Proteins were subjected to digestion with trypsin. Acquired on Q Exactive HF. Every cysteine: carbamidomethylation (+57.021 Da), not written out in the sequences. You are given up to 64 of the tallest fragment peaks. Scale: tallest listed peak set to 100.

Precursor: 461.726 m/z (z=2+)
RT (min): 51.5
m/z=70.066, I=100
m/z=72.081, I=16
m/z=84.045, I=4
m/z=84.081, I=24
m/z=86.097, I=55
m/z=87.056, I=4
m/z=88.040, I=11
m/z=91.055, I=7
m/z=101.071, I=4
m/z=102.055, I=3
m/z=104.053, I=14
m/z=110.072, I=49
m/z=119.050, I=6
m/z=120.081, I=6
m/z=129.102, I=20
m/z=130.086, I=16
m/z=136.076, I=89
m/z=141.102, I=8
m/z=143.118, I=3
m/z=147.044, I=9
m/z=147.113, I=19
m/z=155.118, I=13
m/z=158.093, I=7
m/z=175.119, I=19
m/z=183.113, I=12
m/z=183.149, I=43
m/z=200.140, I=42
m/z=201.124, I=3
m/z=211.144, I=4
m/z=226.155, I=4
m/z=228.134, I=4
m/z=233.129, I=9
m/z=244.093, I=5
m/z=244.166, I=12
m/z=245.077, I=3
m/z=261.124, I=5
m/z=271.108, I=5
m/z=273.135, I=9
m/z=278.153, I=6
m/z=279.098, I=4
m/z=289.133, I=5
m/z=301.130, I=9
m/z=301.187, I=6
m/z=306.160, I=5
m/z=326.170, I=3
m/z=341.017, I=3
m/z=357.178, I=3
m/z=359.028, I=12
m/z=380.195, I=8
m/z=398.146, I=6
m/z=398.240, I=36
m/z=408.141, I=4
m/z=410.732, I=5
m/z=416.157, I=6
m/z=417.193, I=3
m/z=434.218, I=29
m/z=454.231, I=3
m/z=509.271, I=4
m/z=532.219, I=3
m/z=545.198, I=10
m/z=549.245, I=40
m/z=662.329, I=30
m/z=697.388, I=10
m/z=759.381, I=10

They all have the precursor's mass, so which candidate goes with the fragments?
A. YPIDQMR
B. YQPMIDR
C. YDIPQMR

The answer is A.

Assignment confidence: 0.99
Annotation:
  70.07 P immonium
  84.05 Q-NH3 immonium
  86.10 L/I immonium
  88.04 D immonium
  101.07 Q immonium
  104.05 M immonium
  136.08 Y immonium
  158.09 y(1)-NH3
  175.12 y(1)
  183.15 internal-PI-CO
  211.14 internal-PI
  233.13 a(2)
  244.09 internal-DQ
  261.12 b(2)
  289.13 y(2)-NH3
  306.16 y(2)
  326.17 internal-PID
  357.18 internal-IDQ
  380.20 y(6)++
  417.19 y(3)-NH3
  434.22 y(3)
  454.23 internal-PIDQ
  532.22 y(4)-NH3
  549.25 y(4)
  662.33 y(5)
  759.38 y(6)